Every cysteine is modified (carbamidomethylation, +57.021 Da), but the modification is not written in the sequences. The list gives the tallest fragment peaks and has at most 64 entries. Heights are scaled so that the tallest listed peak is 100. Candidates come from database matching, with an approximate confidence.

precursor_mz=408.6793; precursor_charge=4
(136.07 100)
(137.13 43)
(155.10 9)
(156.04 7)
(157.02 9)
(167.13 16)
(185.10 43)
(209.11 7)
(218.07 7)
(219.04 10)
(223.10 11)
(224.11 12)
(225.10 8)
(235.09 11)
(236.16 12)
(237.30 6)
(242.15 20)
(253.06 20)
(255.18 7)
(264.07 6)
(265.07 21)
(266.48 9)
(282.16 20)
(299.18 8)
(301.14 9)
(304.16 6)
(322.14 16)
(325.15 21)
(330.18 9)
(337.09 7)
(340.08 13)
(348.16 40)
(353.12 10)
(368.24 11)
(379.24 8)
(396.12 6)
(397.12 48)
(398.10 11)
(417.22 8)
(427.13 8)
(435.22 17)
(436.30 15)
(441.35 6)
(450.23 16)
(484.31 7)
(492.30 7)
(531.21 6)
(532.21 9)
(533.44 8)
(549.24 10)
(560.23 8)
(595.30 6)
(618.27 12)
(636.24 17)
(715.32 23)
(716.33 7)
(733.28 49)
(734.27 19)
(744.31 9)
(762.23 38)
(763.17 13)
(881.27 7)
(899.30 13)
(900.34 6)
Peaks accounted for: 136.07 imm(Y) | 185.10 y1 | 218.07 y3(2+) | 264.07 b2-H2O | 265.07 b2-NH3 | 282.16 b2 | 330.18 y2-H2O | 348.16 y2 | 397.12 b3 | 398.10 b3+i | 417.22 y3-H2O | 435.22 y3 | 450.23 b7(2+) | 484.31 y9-H2O(2+) | 492.30 y4 | 531.21 y5-H2O | 532.21 y5-NH3 or a4 | 549.24 y5 | 560.23 b4 | 618.27 y11(2+) or y6-H2O | 636.24 y6 | 715.32 b13-H2O(2+) or y7-H2O | 733.28 y7 | 744.31 b6-H2O | 762.23 b6 | 763.17 b6+i | 881.27 b7-H2O | 899.30 b7 | 900.34 b7+i
Possible identities:
1) DR[+10.0083]DYSDHPSGGSYR[+10.0083]: 0.99
Molecular formula: C54[13C]12H94N14[15N]8O26
Calculated mass: 1630.6875 Da
Bond coverage: 11 of 13
Measured neutral mass: 1630.688 Da
Order not shown by the fragments: D1-R2, S5-D6

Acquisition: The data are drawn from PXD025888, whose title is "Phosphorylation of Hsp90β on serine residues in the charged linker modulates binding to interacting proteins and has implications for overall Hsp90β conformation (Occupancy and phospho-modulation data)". The sample was sourced from Homo sapiens. MS used: Orbitrap Fusion. Fragment m/z values are accurate only to about 0.5.